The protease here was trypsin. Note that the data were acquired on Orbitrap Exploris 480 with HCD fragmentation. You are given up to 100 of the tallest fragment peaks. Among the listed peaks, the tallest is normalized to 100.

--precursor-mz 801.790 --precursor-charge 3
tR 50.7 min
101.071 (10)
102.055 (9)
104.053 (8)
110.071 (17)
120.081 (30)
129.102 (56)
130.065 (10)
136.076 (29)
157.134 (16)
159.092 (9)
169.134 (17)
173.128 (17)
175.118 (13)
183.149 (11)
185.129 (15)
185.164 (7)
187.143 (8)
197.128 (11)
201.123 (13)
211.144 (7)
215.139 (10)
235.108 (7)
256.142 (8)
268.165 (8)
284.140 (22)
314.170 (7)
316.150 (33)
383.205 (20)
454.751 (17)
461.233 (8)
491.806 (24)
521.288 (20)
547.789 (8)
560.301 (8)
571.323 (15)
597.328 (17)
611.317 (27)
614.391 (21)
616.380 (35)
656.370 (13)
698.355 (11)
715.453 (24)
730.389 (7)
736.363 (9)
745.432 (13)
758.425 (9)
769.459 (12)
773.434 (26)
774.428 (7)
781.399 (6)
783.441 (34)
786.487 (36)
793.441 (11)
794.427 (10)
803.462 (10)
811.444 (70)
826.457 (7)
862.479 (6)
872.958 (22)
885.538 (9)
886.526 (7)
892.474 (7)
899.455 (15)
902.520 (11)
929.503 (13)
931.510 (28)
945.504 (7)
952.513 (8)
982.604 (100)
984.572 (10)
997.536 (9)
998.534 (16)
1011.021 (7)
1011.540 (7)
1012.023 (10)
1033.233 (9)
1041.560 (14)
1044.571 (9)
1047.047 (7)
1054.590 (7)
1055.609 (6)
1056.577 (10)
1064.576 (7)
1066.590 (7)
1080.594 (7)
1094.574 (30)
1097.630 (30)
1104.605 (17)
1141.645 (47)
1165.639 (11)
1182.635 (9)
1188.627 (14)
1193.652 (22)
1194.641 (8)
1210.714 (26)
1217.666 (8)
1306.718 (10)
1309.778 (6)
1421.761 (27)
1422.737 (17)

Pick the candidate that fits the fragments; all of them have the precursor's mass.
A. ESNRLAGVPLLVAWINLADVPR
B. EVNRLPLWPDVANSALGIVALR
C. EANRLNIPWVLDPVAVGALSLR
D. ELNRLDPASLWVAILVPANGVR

C; EANRLNIPWVLDPVAVGALSLR.

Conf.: 0.99
What each peak is: a1 102.055, immonium W 159.092, y1 175.118, PVA internal 268.165, PWV internal 383.205, b8++ 454.751, y10++ 491.806, b9++ 547.789, b10++ 597.328, PWVLD internal 611.317, y6 616.380, b6 698.355, y7 715.453, y8-NH3 769.459, y8 786.487, b7-H2O 793.441, b7-NH3 794.427, b7 811.444, y9 885.538, y10 982.604, y11-NH3 1080.594, b9 1094.574, y11 1097.630, b10 1193.652, y12 1210.714, b11 1306.718, y13 1309.778, b12 1421.761